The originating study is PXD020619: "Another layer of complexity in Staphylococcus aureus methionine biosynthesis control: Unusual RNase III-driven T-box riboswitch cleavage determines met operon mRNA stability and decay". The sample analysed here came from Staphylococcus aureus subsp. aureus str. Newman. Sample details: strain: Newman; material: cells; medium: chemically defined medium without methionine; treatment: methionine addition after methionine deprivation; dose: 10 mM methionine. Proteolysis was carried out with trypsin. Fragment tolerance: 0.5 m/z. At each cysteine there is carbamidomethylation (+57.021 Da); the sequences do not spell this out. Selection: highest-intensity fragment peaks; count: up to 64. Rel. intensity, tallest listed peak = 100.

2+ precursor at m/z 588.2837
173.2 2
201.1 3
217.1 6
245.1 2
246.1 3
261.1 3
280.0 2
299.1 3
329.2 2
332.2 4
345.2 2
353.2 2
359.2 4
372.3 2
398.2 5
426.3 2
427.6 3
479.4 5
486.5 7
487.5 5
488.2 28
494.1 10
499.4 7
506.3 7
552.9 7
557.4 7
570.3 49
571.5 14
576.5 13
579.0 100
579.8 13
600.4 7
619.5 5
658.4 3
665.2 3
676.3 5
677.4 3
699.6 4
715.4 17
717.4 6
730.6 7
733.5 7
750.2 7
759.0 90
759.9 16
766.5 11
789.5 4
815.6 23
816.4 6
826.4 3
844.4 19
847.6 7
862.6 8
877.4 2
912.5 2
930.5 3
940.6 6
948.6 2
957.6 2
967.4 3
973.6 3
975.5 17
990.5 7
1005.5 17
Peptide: SLMEDTTVNR[Label:13C(6)15N(4)] [99%]
Formula: C40[13C]6H80N10[15N]4O19S
Cleavages seen: 7 of 9
From protein: 2-succinyl-5-enolpyruvyl-6-hydroxy-3-cyclohexene-1-carboxylate synthase (menD, A6QFQ3)
Species: Staphylococcus aureus
Order taken from the database: S1-L2, N9-R10
Assignments:
a2 173.2
y2 299.1
b3 332.2
y3 398.2
y8(2+) 488.2
y4 499.4
b5 576.5
precursor-18(2+) 579.0
y5 600.4
y6 715.4
y7-18 826.4
y7 844.4
b8 877.4
b9-18 973.6
y8 975.5